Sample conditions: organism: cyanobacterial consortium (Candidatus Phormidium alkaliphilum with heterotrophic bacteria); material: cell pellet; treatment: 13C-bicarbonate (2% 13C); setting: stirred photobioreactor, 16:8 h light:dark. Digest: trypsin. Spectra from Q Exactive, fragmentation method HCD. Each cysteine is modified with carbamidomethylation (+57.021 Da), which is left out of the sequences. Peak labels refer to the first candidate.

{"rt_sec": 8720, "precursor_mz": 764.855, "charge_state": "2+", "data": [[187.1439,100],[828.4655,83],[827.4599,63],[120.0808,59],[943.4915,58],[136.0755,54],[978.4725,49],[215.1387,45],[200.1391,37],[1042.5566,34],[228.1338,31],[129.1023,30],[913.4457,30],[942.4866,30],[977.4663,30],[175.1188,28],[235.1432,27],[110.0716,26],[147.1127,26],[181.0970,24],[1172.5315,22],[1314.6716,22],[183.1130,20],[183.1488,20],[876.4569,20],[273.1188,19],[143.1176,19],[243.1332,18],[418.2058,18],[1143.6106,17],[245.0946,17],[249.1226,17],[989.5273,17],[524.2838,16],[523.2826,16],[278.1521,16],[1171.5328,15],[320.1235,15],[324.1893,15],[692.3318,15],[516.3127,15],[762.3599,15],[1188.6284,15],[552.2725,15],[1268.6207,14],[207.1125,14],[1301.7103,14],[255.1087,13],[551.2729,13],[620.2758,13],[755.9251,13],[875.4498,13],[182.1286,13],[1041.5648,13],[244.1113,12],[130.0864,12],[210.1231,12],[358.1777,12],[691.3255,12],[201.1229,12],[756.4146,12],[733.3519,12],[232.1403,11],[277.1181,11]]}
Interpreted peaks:
ion	m/z
y1	147.1127
y2	278.1521
y7	913.4457
y9	1171.5328
b2	245.0946
b3	358.1777
y1-18	129.1023
y1-17	130.0864
b2-64	181.0970
imm F	120.0808
imm Y	136.0755
y9 M+1	1172.5315
Suggested sequence: M[Oxidation]PLEEPYFEVMK - almost certain, 98%
Formula: C70H105N13O21S2
Intensity explained: 21%
Backbone bonds with an ion: 5 of 11
Order not shown by the fragments: M1-P2, P6-V10